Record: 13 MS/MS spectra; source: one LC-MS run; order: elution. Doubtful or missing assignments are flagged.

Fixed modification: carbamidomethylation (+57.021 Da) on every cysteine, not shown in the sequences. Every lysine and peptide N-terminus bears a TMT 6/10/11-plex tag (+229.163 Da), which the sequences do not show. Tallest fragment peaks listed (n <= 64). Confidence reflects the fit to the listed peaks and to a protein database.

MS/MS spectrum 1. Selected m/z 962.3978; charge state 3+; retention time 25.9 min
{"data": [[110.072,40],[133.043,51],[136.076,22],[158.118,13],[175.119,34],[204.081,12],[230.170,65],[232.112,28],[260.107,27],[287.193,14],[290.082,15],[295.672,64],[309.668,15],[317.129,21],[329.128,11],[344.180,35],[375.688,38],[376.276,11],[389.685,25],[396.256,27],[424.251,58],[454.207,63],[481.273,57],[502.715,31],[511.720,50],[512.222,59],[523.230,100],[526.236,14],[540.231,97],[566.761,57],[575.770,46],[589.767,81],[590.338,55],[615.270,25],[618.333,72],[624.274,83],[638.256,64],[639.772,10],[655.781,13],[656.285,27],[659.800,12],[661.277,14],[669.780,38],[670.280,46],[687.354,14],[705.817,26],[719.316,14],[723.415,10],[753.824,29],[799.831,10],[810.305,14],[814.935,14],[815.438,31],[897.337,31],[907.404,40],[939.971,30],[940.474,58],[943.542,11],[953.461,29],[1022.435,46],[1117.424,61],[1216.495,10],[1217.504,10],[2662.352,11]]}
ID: GHGHCEN[Deamidated]GVCVCAVGYSGDDCSTR at M+1, high, 90%
Order not shown by the fragments: C12-A13, G15-Y16, G18-D19, C21-T23
Annotated peaks: {"imm H": 110.072, "imm C(cam)": 133.043, "imm Y": 136.076, "y1": 175.119, "intact tag": 230.170, "internal VC-CO": 232.112, "internal VC": 260.107, "b1": 287.193, "internal CE": 290.082, "b4++": 309.668, "internal GVC": 317.129, "b5++": 389.685, "a2": 396.256, "b2": 424.251, "b6++": 454.207, "b3": 481.273, "b7-H2O++": 502.715, "b7++": 511.720, "b7++ iso1": 512.222, "y4": 523.230, "b8++": 540.231, "b9++": 589.767, "a4": 590.338, "b4": 618.333, "y5": 638.256, "b10++": 669.780, "b10++ iso1": 670.280, "b11++": 719.316, "y7": 810.305, "y8": 897.337, "b6": 907.404, "b7": 1022.435, "y10": 1117.424, "y11": 1216.495, "y11 iso1": 1217.504}

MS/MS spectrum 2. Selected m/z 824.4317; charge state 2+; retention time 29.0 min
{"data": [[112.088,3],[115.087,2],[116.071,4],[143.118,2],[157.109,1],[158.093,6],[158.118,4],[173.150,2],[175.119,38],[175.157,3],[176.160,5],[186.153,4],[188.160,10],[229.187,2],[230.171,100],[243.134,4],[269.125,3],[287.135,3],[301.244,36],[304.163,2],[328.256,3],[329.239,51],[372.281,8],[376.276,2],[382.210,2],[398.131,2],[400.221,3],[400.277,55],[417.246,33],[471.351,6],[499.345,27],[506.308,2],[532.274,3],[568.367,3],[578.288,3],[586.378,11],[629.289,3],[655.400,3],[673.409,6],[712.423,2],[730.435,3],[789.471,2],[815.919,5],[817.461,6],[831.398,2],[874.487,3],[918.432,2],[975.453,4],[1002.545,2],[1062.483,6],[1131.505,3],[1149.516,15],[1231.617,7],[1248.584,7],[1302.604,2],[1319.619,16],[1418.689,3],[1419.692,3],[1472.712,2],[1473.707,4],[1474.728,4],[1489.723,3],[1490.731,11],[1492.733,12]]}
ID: VAVSSGSGQNDLER, very high, 99%
Precursor error: +3.7 ppm | Order not shown by the fragments: none
Annotated peaks: {"imm R-NH3": 112.088, "y1-H2O": 157.109, "y1-NH3": 158.093, "y1": 175.119, "intact tag": 230.171, "internal LE": 243.134, "y2-NH3": 287.135, "a1": 301.244, "y2": 304.163, "b1": 329.239, "a2": 372.281, "y3-NH3": 400.221, "b2": 400.277, "y3": 417.246, "a3": 471.351, "b3": 499.345, "y4": 532.274, "b4-H2O": 568.367, "b4": 586.378, "y5-NH3": 629.289, "b5-H2O": 655.400, "b5": 673.409, "b6-H2O": 712.423, "b6": 730.435, "a7": 789.471, "prec-NH3++": 815.919, "b7": 817.461, "y7": 831.398, "b8": 874.487, "y8": 918.432, "y9": 975.453, "b9": 1002.545, "y10": 1062.483, "y11-H2O": 1131.505, "y11": 1149.516, "b11": 1231.617, "y12": 1248.584, "y13-NH3": 1302.604, "y13": 1319.619}

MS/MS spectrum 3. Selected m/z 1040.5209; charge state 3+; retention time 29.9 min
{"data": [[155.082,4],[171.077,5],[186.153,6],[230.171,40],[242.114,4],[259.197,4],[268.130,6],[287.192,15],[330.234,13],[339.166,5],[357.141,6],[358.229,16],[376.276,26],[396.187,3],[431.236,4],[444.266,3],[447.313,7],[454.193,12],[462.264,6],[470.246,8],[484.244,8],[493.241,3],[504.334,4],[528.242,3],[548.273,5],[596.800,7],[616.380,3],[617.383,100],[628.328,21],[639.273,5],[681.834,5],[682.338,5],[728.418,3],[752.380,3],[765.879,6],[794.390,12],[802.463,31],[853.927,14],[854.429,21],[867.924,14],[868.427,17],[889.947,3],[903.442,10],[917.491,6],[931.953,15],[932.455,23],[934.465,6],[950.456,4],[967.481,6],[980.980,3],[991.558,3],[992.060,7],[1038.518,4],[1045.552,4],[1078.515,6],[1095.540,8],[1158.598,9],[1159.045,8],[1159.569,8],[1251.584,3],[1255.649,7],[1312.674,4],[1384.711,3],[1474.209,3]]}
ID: GAP[Oxidation]GDRGEAGPPGPAGFAGPP[Oxidation]GADGQP[Oxidation]GAK, low, 40%; alternatively none of these, low, 60%
Annotated peaks: {"internal GP": 155.082, "internal P[Oxidation]G": 171.077, "intact tag": 230.171, "internal QP[Oxidation]": 242.114, "a1": 259.197, "internal GPP[Oxidation]": 268.130, "b1": 287.192, "a2": 330.234, "internal AGPP[Oxidation]": 339.166, "internal AP[Oxidation]GD": 357.141, "b2": 358.229, "y1": 376.276, "y2": 447.313, "internal PP[Oxidation]GAD": 454.193, "b8-H2O++": 484.244, "y3": 504.334, "b10-H2O++": 548.273, "b11-H2O++": 596.800, "y4": 617.383, "y11++": 628.328, "y5-NH3": 728.418, "y6": 802.463, "y7": 917.491, "b8-H2O": 967.481, "b9-H2O": 1038.518, "y9": 1045.552, "b10-H2O": 1095.540, "y10": 1158.598, "y11": 1255.649, "y12": 1312.674}

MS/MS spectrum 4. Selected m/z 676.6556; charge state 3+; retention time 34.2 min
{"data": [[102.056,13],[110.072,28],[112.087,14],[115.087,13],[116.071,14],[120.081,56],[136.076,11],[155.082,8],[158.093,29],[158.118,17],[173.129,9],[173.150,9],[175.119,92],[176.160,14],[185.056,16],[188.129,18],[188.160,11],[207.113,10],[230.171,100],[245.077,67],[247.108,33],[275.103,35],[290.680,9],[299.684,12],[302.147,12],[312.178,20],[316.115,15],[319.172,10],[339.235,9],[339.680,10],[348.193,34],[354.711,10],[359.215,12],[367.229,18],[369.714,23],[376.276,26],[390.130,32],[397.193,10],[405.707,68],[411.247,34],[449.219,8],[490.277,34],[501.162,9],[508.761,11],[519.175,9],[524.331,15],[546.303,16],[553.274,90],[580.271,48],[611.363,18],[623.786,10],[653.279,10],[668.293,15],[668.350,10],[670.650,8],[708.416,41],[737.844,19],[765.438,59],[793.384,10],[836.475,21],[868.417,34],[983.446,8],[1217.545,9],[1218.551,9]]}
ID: HGRDDSFDSLDSFGSR at M+1, very high, 99%
Order not shown by the fragments: G2-R3, L10-D11, S12-F13, G14-S15
Annotated peaks: {"imm H": 110.072, "imm R-NH3": 112.087, "imm F": 120.081, "y1-NH3": 158.093, "y1": 175.119, "intact tag": 230.171, "b3++": 290.680, "y3-NH3": 302.147, "y3": 319.172, "a1": 339.235, "b4-NH3++": 339.680, "b4++": 348.193, "b1": 367.229, "b5-NH3++": 397.193, "b5++": 405.707, "b6++": 449.219, "y5": 553.274, "b8++": 580.271, "b9++": 623.786, "prec-NH3+++": 670.650, "b11++": 737.844, "b5-NH3": 793.384, "y8": 868.417, "y9": 983.446, "y11": 1217.545, "y11 iso1": 1218.551}

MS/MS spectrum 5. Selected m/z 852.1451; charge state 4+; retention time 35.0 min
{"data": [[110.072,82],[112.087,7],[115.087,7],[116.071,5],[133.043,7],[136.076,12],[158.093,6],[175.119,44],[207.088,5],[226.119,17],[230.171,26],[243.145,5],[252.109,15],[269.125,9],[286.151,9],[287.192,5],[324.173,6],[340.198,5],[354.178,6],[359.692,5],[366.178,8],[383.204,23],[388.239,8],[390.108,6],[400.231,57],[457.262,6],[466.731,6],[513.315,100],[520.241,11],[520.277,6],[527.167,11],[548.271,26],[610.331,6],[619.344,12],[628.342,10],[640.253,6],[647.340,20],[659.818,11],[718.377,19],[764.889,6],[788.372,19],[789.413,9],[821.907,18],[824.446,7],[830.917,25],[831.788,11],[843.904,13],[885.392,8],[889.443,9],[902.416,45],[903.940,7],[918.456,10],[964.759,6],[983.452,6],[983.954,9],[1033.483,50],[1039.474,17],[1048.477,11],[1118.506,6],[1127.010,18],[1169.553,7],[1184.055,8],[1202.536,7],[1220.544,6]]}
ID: GTCVAAEDQ[Deamidated]RPINYCETGLHNCDIPQR at M+1, moderate, 75%; alternatively GTCVAAEDQRPIN[Deamidated]YCETGLHNCDIPQR at M+1, very low, 10%; alternatively none of these, very low, 15%
Annotated peaks (first sequence): {"imm H": 110.072, "imm R-NH3": 112.087, "imm C(cam)": 133.043, "imm Y": 136.076, "y1-NH3": 158.093, "y1": 175.119, "internal PQ": 226.119, "intact tag": 230.171, "internal HN": 252.109, "y2-NH3": 286.151, "b1": 287.192, "y3-NH3": 383.204, "b2": 388.239, "internal NCD": 390.108, "y3": 400.231, "y4": 513.315, "y8++": 520.241, "a3": 520.277, "internal HNCD": 527.167, "b3": 548.271, "y5-H2O": 610.331, "a4": 619.344, "y5": 628.342, "b4": 647.340, "b10++": 659.818, "b5": 718.377, "b12++": 764.889, "y6": 788.372, "b6": 789.413, "b13++": 821.907, "y7-NH3": 885.392, "y7": 902.416, "b7": 918.456, "b23+++": 964.759, "b15++": 983.452, "b15++ iso1": 983.954, "b8": 1033.483, "y8": 1039.474, "b18-NH3++": 1118.506, "b18++": 1127.010}

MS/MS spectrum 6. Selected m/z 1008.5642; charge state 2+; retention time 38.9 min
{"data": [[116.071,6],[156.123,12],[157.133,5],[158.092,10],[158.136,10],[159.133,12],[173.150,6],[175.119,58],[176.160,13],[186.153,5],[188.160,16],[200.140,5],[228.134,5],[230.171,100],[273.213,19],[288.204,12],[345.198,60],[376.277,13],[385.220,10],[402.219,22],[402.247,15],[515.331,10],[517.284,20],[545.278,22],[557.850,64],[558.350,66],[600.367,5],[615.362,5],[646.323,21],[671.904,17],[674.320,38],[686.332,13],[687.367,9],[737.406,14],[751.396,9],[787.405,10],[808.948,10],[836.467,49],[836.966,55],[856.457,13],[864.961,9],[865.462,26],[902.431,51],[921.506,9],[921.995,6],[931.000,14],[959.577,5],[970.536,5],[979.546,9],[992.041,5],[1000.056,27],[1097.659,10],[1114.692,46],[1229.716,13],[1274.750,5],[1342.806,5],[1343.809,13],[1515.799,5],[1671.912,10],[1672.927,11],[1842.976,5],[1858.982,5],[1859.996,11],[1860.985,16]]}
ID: DGE[Methyl]EIDKNQINIR, high, 90%
Precursor error: +4.2 ppm | Order not shown by the fragments: K7-N8
Annotated peaks: {"y1-NH3": 158.092, "y1": 175.119, "internal IN-CO": 200.140, "internal IN": 228.134, "intact tag": 230.171, "y2": 288.204, "b1": 345.198, "y3-NH3": 385.220, "b2": 402.219, "y3": 402.247, "y4": 515.331, "a3": 517.284, "b3": 545.278, "y7++": 557.850, "y7++ iso1": 558.350, "internal KNQ": 600.367, "y8++": 615.362, "a4": 646.323, "y9++": 671.904, "b4": 674.320, "b8++": 687.367, "b9++": 751.396, "b5": 787.405, "y12++": 836.467, "y12++ iso1": 836.966, "b11-NH3++": 856.457, "b11++": 864.961, "b6": 902.431, "b12++": 921.506, "prec-NH3++": 1000.056, "y7-NH3": 1097.659, "y7": 1114.692, "y8": 1229.716, "y9": 1342.806, "y12": 1671.912, "y12 iso1": 1672.927}

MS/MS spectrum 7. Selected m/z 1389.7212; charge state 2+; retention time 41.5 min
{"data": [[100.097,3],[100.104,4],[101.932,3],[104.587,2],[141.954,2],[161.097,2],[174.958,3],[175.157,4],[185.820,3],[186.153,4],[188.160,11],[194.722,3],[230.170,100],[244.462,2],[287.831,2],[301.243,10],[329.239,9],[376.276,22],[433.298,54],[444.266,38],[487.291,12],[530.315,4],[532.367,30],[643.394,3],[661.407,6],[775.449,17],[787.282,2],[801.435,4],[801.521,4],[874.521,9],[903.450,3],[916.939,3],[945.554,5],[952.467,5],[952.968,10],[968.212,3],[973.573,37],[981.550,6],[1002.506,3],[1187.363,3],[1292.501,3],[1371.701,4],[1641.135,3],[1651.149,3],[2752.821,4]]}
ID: VDKGDSGQYTCYAVNEVGK at M+1, moderate, 80%; alternatively VDKGDSGQ[Deamidated]YTCYAVNEVGK, very low, 5%
A deamidated peptide is hard to tell from a heavier isotope of the unmodified one.
Annotated peaks (first sequence): {"intact tag": 230.170, "a1": 301.243, "b1": 329.239, "y1": 376.276, "y2": 433.298, "b2": 444.266, "internal DKG": 530.315, "y3": 532.367, "y4-H2O": 643.394, "y4": 661.407, "y5": 775.449, "b3": 801.521, "y6": 874.521, "y7": 945.554, "b13++": 952.467, "b13++ iso1": 952.968, "b5": 973.573}

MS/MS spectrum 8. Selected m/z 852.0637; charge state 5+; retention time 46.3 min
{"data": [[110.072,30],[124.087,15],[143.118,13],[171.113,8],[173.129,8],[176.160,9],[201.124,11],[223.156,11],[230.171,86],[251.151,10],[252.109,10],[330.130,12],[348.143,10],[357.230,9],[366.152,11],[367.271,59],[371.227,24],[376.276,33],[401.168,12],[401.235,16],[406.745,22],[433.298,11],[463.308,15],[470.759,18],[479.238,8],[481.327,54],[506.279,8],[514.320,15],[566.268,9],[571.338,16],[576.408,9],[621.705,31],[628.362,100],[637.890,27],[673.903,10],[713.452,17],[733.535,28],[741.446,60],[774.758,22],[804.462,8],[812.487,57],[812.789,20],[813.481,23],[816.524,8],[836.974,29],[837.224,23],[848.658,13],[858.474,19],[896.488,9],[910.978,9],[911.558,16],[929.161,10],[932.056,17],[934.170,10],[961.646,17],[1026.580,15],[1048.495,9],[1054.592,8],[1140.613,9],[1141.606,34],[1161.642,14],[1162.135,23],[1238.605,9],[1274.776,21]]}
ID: GNLGGIAVDDISIN[Deamidated]NHISQEDCAKPTDLDKK at M+1, low, 40%; alternatively GNLGGIAVDDISINN[Deamidated]HISQEDCAKPTDLDKK at M+1, very low, 35%; alternatively GNLGGIAVDDISINNHISQEDCAKPTDLDKK at M+2, very low, 15%
A deamidated peptide is hard to tell from a heavier isotope of the unmodified one.
Annotated peaks (first sequence): {"imm H": 110.072, "internal LG-CO": 143.118, "internal LG": 171.113, "internal IS-CO": 173.129, "internal IS": 201.124, "internal HI-CO": 223.156, "intact tag": 230.171, "internal HI": 251.151, "internal NH": 252.109, "internal VDD": 330.130, "y2++": 367.271, "y1": 376.276, "internal AVDD": 401.168, "b2": 401.235, "y4++": 481.327, "b3": 514.320, "b4": 571.338, "y10+++": 621.705, "b5": 628.362, "y7++": 637.890, "a6": 713.452, "y2": 733.535, "b6": 741.446, "y14+++": 774.758, "b7": 812.487, "y8++": 816.524, "b16++": 910.978, "b8": 911.558, "y10++": 932.056, "y4": 961.646, "b9": 1026.580, "b10": 1141.606, "y14++": 1161.642, "y14++ iso1": 1162.135, "y7": 1274.776}

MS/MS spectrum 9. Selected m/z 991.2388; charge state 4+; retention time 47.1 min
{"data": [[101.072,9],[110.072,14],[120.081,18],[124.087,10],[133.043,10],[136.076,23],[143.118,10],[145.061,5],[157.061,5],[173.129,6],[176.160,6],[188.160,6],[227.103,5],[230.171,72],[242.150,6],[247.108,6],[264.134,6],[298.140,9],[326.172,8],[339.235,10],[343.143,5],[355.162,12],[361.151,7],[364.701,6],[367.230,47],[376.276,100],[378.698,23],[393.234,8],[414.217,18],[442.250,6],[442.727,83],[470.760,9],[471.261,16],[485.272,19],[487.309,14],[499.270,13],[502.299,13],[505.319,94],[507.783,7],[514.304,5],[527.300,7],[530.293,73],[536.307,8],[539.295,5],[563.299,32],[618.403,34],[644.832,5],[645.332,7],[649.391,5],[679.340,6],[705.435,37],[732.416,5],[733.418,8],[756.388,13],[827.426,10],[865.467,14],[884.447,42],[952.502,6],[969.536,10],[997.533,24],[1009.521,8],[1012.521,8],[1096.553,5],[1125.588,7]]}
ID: HYPEAGIQYSSTTTGDGRPLDIEFSGSCSLEK at M+1, high, 85%; alternatively none of these, very low, 15%
Order not shown by the fragments: P3-E4, S10-D16, G17-F24
Annotated peaks: {"imm Q": 101.072, "imm H": 110.072, "imm F": 120.081, "imm C(cam)": 133.043, "imm Y": 136.076, "internal SG": 145.061, "internal PE": 227.103, "intact tag": 230.171, "internal IQ": 242.150, "internal PEA": 298.140, "internal PLD": 326.172, "a1": 339.235, "internal PEAG": 355.162, "b1": 367.230, "y1": 376.276, "b4++": 378.698, "b5++": 414.217, "b6++": 442.727, "y2-H2O": 487.309, "b7++": 499.270, "a2": 502.299, "y2": 505.319, "b2": 530.293, "b8++": 563.299, "y3": 618.403, "b9++": 644.832, "b9++ iso1": 645.332, "b10-H2O++": 679.340, "y4": 705.435, "b4": 756.388, "b5": 827.426, "y5": 865.467, "b6": 884.447, "y6": 952.502, "a7": 969.536, "b7": 997.533, "y7": 1009.521, "y16++": 1012.521, "y8": 1096.553, "b8": 1125.588}

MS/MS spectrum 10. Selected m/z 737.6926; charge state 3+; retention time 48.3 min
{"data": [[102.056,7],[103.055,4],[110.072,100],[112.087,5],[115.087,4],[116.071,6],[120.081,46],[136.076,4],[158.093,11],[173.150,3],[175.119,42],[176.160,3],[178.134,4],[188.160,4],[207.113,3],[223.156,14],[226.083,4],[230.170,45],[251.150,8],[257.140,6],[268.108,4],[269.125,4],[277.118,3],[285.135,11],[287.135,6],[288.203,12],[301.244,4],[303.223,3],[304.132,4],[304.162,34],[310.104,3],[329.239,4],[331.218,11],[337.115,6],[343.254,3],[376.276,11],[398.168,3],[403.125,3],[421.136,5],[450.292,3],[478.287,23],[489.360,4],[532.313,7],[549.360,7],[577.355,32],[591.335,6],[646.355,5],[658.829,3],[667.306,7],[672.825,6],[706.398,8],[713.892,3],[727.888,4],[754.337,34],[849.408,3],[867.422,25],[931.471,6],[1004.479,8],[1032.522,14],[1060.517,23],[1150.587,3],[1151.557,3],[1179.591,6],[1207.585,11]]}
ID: TFVED[Dehydrated]QEFHISSFEER, high, 85%; alternatively none of these, very low, 15%
Precursor error: +3.5 ppm | Order not shown by the fragments: D5-Q6, S12-E14
Annotated peaks: {"imm E": 102.056, "imm H": 110.072, "imm R-NH3": 112.087, "imm F": 120.081, "y1-NH3": 158.093, "y1": 175.119, "internal HI-CO": 223.156, "internal D[Dehydrated]Q": 226.083, "intact tag": 230.170, "internal HI": 251.150, "internal FH-CO": 257.140, "internal EF": 277.118, "internal FH": 285.135, "y2-NH3": 287.135, "a1": 303.223, "y2": 304.162, "b1": 331.218, "a2": 450.292, "b2": 478.287, "a3": 549.360, "b3": 577.355, "y5": 667.306, "b9++": 672.825, "b4": 706.398, "y6": 754.337, "y7-H2O": 849.408, "y7": 867.422, "b6": 931.471, "y8": 1004.479, "a7": 1032.522, "b7": 1060.517, "y9": 1151.557, "a8": 1179.591, "b8": 1207.585}

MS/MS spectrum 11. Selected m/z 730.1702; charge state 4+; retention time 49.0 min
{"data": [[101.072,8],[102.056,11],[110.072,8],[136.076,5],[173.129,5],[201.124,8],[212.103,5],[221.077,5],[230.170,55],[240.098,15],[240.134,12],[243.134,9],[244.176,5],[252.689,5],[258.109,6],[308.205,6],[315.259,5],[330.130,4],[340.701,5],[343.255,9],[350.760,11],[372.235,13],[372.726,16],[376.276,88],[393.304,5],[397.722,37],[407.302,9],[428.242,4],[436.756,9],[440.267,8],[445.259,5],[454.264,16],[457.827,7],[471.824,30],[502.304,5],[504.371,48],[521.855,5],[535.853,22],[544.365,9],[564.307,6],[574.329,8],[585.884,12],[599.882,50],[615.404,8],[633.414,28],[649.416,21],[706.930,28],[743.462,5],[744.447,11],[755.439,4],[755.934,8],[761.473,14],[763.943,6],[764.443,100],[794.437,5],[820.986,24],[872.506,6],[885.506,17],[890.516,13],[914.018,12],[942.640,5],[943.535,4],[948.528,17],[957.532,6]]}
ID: IKLEQDVQILEQ[Deamidated]Q[Deamidated]LQQM[Oxidation]K, very low, 15%; alternatively IKLEQDVQILEQQ[Deamidated]LQQ[Deamidated]M[Oxidation]K, very low, 15%; alternatively IKLEQDVQILEQQ[Deamidated]LQ[Deamidated]QM[Oxidation]K, very low, 15%; alternatively IKLEQDVQILEQ[Deamidated]QLQQ[Deamidated]M[Oxidation]K, very low, 10%; alternatively none of these, low, 45%
The fragments leave the site open.
Annotated peaks (first sequence): {"imm Q": 101.072, "imm E": 102.056, "intact tag": 230.170, "a1": 315.259, "b1": 343.255, "b2++": 350.760, "y1": 376.276, "b3++": 407.302, "b4++": 471.824, "b5++": 535.853, "b8++": 706.930, "b4": 942.640}

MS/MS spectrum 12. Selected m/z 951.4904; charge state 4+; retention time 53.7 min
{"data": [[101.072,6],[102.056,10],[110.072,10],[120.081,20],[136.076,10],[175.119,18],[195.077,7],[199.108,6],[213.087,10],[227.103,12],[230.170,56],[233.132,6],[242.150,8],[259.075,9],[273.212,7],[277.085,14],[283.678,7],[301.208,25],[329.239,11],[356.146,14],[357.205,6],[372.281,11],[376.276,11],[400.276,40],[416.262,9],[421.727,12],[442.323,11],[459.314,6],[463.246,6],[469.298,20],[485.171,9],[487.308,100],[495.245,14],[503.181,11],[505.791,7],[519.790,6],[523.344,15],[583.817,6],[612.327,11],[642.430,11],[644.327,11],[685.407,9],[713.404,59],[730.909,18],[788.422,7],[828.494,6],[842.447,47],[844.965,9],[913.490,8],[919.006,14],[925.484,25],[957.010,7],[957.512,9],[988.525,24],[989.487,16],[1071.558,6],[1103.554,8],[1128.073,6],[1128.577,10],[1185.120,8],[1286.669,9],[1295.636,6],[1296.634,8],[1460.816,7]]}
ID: AVSPEEM[Oxidation]LQGFLNNNSHLDKDCGELILQR at M+1, high, 90%
Order not shown by the fragments: P4-E5, L8-Q9, G10-L12, G23-E24, L27-Q28
Annotated peaks: {"imm Q": 101.072, "imm E": 102.056, "imm H": 110.072, "imm F": 120.081, "y1": 175.119, "internal PE-CO": 199.108, "internal PE": 227.103, "intact tag": 230.170, "internal LQ": 242.150, "internal EM[Oxidation]-H2O": 259.075, "a1": 273.212, "internal EM[Oxidation]": 277.085, "b1": 301.208, "internal PEE": 356.146, "a2": 372.281, "b2": 400.276, "y3": 416.262, "a3": 459.314, "b3-H2O": 469.298, "b3": 487.308, "internal PEEM[Oxidation]": 503.181, "y5": 642.430, "a5": 685.407, "b5": 713.404, "y10++": 730.909, "y11++": 788.422, "y7": 828.494, "b6": 842.447, "y12++": 844.965, "y13++": 913.490, "b7-CH4SO": 925.484, "y14++": 957.010, "y14++ iso1": 957.512, "y8": 988.525, "b7": 989.487, "y9": 1103.554, "y17++": 1128.073, "y17++ iso1": 1128.577, "y20++": 1286.669, "y10": 1460.816}

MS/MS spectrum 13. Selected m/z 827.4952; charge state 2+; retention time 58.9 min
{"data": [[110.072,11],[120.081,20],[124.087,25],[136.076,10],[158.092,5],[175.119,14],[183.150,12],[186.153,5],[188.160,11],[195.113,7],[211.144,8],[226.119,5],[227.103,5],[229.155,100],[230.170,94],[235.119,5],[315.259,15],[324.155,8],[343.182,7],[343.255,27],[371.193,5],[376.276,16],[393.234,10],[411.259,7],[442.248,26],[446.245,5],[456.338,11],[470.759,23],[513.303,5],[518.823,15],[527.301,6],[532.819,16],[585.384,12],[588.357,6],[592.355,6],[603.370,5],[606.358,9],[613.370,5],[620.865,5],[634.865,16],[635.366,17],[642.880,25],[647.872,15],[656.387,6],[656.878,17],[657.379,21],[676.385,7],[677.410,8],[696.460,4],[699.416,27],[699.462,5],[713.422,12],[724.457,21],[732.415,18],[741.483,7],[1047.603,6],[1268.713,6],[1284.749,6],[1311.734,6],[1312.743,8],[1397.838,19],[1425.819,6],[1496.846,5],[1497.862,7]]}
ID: LLERPPEFTLPL, very high, 99%
Precursor error: +3.3 ppm | Order not shown by the fragments: P5-E7, P11-L12
Annotated peaks: {"imm F": 120.081, "y2-H2O": 211.144, "y2": 229.155, "intact tag": 230.170, "a1": 315.259, "internal PPE": 324.155, "b1": 343.255, "b2": 456.338, "b7++": 532.819, "b3": 585.384, "b8++": 606.358, "b9-H2O++": 647.872, "b9++": 656.878, "b9++ iso1": 657.379, "b10++": 713.422, "b4-NH3": 724.457, "b4": 741.483, "b7-NH3": 1047.603, "a9": 1284.749, "y11": 1311.734, "b9": 1312.743}

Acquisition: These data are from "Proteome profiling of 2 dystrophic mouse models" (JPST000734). Source species: Mus musculus. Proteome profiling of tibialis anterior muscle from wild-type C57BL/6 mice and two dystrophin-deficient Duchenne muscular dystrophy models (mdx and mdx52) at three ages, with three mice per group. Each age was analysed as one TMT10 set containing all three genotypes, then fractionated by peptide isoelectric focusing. Conditions of this sample: strain: C57BL/6 background; material: tibialis anterior muscle; health: mixed: healthy and Duchenne muscular dystrophy models; time: 16 weeks of age; multiplexed genotypes: wild type, mdx, mdx52 (3 mice each); fraction: IEF fraction 46. Digestion of the proteins employed trypsin. Fragmentation by HCD; spectra measured on Q Exactive.